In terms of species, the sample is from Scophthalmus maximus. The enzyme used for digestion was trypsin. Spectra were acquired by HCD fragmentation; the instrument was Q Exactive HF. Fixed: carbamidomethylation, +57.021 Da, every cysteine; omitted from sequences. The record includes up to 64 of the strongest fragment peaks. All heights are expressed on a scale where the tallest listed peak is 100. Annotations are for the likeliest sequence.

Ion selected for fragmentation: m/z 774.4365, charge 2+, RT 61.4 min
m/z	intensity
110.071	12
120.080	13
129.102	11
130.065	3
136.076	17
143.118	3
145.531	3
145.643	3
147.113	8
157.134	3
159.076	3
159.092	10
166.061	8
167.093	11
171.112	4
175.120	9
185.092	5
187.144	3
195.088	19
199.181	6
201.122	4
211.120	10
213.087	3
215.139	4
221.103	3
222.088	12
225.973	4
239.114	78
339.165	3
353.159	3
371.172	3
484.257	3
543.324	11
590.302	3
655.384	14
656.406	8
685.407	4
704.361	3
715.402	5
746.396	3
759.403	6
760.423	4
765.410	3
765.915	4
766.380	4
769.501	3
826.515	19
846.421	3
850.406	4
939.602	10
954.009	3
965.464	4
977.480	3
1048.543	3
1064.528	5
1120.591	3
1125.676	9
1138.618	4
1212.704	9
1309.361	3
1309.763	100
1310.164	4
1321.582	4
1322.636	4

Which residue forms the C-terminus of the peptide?
Arginine, written R.

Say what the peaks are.
110.071 -> immonium H | 143.118 -> internal LG-CO | 159.092 -> immonium W | 171.112 -> internal LG | 175.120 -> y1 | 185.092 -> internal PS | 187.144 -> internal TL-CO | 211.120 -> a2 | 215.139 -> internal TL | 221.103 -> b2-H2O | 239.114 -> b2 | 353.159 -> internal PSW-H2O | 371.172 -> internal PSW | 484.257 -> internal PSWL | 543.324 -> y5 | 655.384 -> y12^2 | 656.406 -> y6 | 704.361 -> b6-H2O | 715.402 -> y13-NH3^2 | 765.915 -> p-NH3^2 | 769.501 -> y7 | 826.515 -> y8 | 939.602 -> y9 | 1125.676 -> y10 | 1212.704 -> y11 | 1309.763 -> y12

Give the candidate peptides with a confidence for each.
THPSWLGLLGPTLR - 99%

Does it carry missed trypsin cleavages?
No, none.

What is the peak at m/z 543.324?
m/z: 543.324 | Ion: y5 | Description: the last 5 residues (GPTLR), charge 1+

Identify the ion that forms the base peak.
m/z 1309.763 corresponds to y12, i.e. the last 12 residues (PSWLGLLGPTLR), charge 1+.